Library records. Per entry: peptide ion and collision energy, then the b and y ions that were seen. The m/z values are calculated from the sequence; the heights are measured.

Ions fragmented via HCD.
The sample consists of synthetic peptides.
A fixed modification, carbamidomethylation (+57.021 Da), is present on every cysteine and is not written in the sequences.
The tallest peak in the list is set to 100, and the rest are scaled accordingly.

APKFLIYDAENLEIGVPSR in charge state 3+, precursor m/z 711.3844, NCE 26
```text
175.119/2% = y1
262.151/1% = y2
297.192/2% = b3
314.692/3% = y6^2
359.204/61% = y3
435.756/1% = y8^2
444.261/2% = b4
458.272/13% = y4
474.763/4% = b8^2
510.282/2% = b9^2
515.294/100% = y5
557.345/8% = b5
574.803/4% = b10^2
628.378/70% = y6
631.824/15% = b11^2
670.429/19% = b6
688.366/10% = b12^2
752.888/14% = b13^2
757.420/60% = y7
809.430/3% = b14^2
833.492/6% = b7
837.940/2% = b15^2
870.504/11% = y8
887.475/1% = b16^2
948.519/6% = b8
984.547/10% = y9
1019.556/5% = b9
1113.590/3% = y10
1148.599/7% = b10
1262.642/7% = b11
1375.726/2% = b12
1504.768/4% = b13
```

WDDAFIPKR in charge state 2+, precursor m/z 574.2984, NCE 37
```text
175.119/64% = y1
303.214/3% = y2
400.267/100% = y3
417.140/20% = b3
423.745/2% = y7^2
488.178/5% = b4
513.351/47% = y4
635.246/2% = b5
660.419/63% = y5
731.456/65% = y6
846.483/83% = y7
961.510/82% = y8
```

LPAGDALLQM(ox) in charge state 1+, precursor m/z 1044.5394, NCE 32
```text
166.053/5% = y1
211.144/10% = b2
282.181/6% = b3
294.112/25% = y2
339.203/6% = b4
407.196/15% = y3
454.230/21% = b5
520.280/6% = y4
525.267/100% = b6
591.317/3% = y5
638.351/100% = b7
751.435/28% = b8
879.493/17% = b9
931.455/9% = y9
```